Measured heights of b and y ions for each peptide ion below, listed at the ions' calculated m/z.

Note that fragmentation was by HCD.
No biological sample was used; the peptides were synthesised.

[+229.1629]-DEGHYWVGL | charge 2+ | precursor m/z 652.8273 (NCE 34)
132.102	20	y1+
189.123	30	y2+
288.192	30	y3+
334.664	999	b4++
345.197	90	b1+
416.195	639	b5++
474.240	50	b2+
509.235	270	b6++
531.261	140	b3+
558.769	150	b7++
668.320	500	b4+
831.383	210	b5+
1017.463	10	b6+

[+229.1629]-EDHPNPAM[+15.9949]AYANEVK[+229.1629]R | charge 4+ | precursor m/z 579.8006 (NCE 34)
175.119	40	y1+
306.153	140	b3++
316.226	30	y3++
354.679	30	b4++
359.213	40	b1+
411.701	809	b5++
460.227	80	b6++
474.240	470	b2+
495.746	90	b7++
498.936	340	y11+++
536.950	20	y12+++
554.819	130	y7++
569.301	210	y13+++
590.338	240	y8++
604.782	40	b9++
611.299	999	b3+
631.445	10	y3+
663.856	250	y9++
699.374	140	y10++
747.900	649	y11++
804.922	60	y12++
822.394	80	b5+
853.448	20	y13++
945.568	10	y6+

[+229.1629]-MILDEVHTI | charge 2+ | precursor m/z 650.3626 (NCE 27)
233.150	70	y2+
361.211	30	b1+
370.208	280	y3+
469.277	70	y4+
474.295	20	b2+
534.292	999	b7++
584.815	919	b8++
587.379	20	b3+
598.320	50	y5+
702.406	110	b4+
831.448	180	b5+
930.517	370	b6+
1067.576	20	b7+

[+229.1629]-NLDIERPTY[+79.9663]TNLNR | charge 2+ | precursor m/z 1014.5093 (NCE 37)
175.119	539	y1+
289.162	130	y2+
344.213	460	b1+
402.246	90	y3+
457.297	200	b2+
516.289	60	y4+
572.324	999	b3+
607.788	30	y9++
617.337	60	y5+
685.408	180	b4+
728.851	180	y11++
813.890	40	b11++
814.451	230	b5+
927.453	110	b13++
970.552	150	b6+
1058.467	220	y8+
1214.568	30	y9+
1853.900	30	b13+

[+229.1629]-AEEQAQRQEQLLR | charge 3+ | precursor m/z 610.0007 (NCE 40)
175.119	999	y1+
288.203	130	y2+
301.207	160	b1+
401.287	100	y3+
430.250	350	b2+
471.778	30	y7++
521.778	120	b7++
529.346	240	y4+
535.807	20	y8++
559.292	480	b3+
571.325	30	y9++
585.807	80	b8++
635.355	160	y10++
650.328	420	b9++
658.388	180	y5+
687.351	370	b4+
699.876	130	y11++
714.357	669	b10++
758.388	210	b5+
764.397	60	y12++
770.899	190	b11++
786.447	260	y6+
827.442	170	b12++
886.447	90	b6+
1299.649	10	b9+

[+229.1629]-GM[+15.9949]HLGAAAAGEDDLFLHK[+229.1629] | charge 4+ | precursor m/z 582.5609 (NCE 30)
257.171	529	y2++
286.147	719	b3++
313.713	170	y3++
342.689	410	b4++
371.199	659	b5++
376.276	799	y1+
387.247	130	y4++
406.718	689	b6++
434.227	90	b2+
442.237	689	b7++
443.789	230	y5++
477.755	490	b8++
501.303	140	y6++
513.274	200	b9++
513.335	999	y2+
541.784	80	b10++
558.816	100	y7++
571.286	919	b3+
586.319	50	y15+++
606.306	110	b11++
623.337	80	y8++
626.419	500	y3+
651.848	669	y9++
663.819	90	b12++
684.370	70	b4+
687.367	779	y10++
721.333	889	b13++
722.885	729	y11++
741.392	40	b5+
758.404	500	y12++
773.487	300	y4+
777.875	410	b14++
793.922	260	y13++
812.429	50	b6+
822.433	929	y14++
851.409	140	b15++
878.975	60	y15++
883.466	60	b7+
886.571	70	y5+
907.951	20	b16++
954.503	50	b8+
1001.598	50	y6+
1025.540	30	b9+
1116.625	80	y7+
1245.668	20	y8+
1302.689	120	y9+
1373.726	50	y10+

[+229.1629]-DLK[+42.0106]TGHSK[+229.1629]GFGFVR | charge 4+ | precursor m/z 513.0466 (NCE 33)
175.119	190	y1+
274.187	10	y2+
314.697	60	b3++
345.197	90	b1+
365.221	60	b4++
393.732	50	b5++
421.256	10	y3+
421.910	260	y9+++
440.917	70	y10+++
456.606	120	b8+++
458.281	80	b2+
462.261	170	b6++
474.600	50	y11+++
475.614	70	b9+++
478.277	70	y4+
505.777	110	b7++
520.316	300	y7++
524.636	50	b10+++
531.302	40	y12+++
543.644	90	b11+++
563.832	999	y8++
568.996	50	y13+++
592.666	130	b12+++
625.346	120	y5+
625.689	90	b13+++
628.387	150	b3+
632.362	360	y9++
660.872	250	y10++
682.367	80	y6+
711.396	190	y11++
729.434	70	b4+
786.456	140	b5+

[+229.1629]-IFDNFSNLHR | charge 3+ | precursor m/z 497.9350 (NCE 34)
175.119	340	y1+
213.135	30	y3++
270.156	40	y4++
312.178	310	y2+
313.672	100	y5++
343.254	360	b1+
387.206	60	y6++
425.262	270	y3+
444.228	20	y7++
490.323	320	b2+
539.305	589	y4+
605.350	859	b3+
626.337	879	y5+
719.393	999	b4+
773.405	110	y6+
866.461	80	b5+
887.448	20	y7+
953.493	20	b6+
1067.536	30	b7+